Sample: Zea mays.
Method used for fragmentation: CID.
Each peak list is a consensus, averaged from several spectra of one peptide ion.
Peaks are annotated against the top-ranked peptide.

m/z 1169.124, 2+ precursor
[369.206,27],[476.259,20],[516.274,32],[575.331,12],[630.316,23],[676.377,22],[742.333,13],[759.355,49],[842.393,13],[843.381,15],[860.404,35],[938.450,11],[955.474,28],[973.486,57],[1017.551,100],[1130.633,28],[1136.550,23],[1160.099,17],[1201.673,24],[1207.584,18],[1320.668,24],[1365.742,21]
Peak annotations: 1017.551 y9, 973.486 b9, 759.355 b7, 860.404 b8, 516.274 b5, 1130.633 y10, 955.474 b9-18, 369.206 b4, 1201.673 y11, 1320.668 b12, 630.316 b6, 1136.550 b10, 676.377 y6, 476.259 y4, 1207.584 b11, 1160.099 precursor-18^2, 843.381 b8-17, 742.333 b7-17, 842.393 b8-18, 575.331 y5
Ranked matches:
1) SPLAFNETIYALPMLTVLTDK 99%
Calculated monoisotopic mass: 2336.2338 Da | Explained intensity: 95% | Backbone bonds with an ion: 12 of 20 | Order not shown by the fragments: S1-A4, P13-L15, L18-K21